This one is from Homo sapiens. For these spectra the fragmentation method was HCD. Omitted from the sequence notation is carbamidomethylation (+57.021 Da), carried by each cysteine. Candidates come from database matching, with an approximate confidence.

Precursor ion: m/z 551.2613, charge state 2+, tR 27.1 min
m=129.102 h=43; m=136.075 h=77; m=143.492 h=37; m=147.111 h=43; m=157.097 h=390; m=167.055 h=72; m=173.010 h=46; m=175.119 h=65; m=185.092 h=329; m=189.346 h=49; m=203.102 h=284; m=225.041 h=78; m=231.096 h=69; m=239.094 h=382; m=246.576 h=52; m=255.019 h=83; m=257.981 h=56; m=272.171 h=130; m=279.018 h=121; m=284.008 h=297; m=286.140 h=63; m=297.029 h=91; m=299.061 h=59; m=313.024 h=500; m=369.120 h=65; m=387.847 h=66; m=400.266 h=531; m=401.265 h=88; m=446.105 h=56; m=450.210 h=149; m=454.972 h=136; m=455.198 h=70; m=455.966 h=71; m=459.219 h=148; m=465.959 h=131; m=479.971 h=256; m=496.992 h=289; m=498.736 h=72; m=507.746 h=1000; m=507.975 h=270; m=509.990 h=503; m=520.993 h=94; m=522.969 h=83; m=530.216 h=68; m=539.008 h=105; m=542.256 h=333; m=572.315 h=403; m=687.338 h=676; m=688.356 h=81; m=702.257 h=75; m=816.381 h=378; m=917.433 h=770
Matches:
1. SPTEDGDKPR (confident, 99%)
Modified residues: none
Chemical formula: C44H72N14O19
Theoretical neutral mass: 1100.5098 Da
Precursor error: -1.6 ppm
From protein: E3 ubiquitin-protein ligase MGRN1 (MGRN1, O60291)
Taxon: Homo sapiens
Measured neutral mass: 1100.508 Da
Peaks accounted for:
m=129.102 h=43 (?); m=136.075 h=77 (?); m=143.492 h=37 (?); m=147.111 h=43 (?); m=157.097 h=390 (a2); m=167.055 h=72 (?); m=173.010 h=46 (?); m=175.119 h=65 (y1); m=185.092 h=329 (b2); m=189.346 h=49 (?); m=203.102 h=284 (internal-TE-CO); m=225.041 h=78 (?); m=231.096 h=69 (internal-TE); m=239.094 h=382 (?); m=246.576 h=52 (?); m=255.019 h=83 (?); m=257.981 h=56 (?); m=272.171 h=130 (y2); m=279.018 h=121 (?); m=284.008 h=297 (?); m=286.140 h=63 (b3); m=297.029 h=91 (?); m=299.061 h=59 (?); m=313.024 h=500 (?); m=369.120 h=65 (?); m=387.847 h=66 (?); m=400.266 h=531 (y3); m=401.265 h=88 (?); m=446.105 h=56 (?); m=450.210 h=149 (y8-H2O++); m=454.972 h=136 (?); m=455.198 h=70 (b9-H2O++); m=455.966 h=71 (?); m=459.219 h=148 (y8++); m=465.959 h=131 (?); m=479.971 h=256 (?); m=496.992 h=289 (?); m=498.736 h=72 (y9-H2O++); m=507.746 h=1000 (y9++); m=507.975 h=270 (?); m=509.990 h=503 (?); m=520.993 h=94 (?); m=522.969 h=83 (?); m=530.216 h=68 (?); m=539.008 h=105 (?); m=542.256 h=333 (parent-H2O++); m=572.315 h=403 (y5); m=687.338 h=676 (y6); m=688.356 h=81 (?); m=702.257 h=75 (b7); m=816.381 h=378 (y7); m=917.433 h=770 (y8)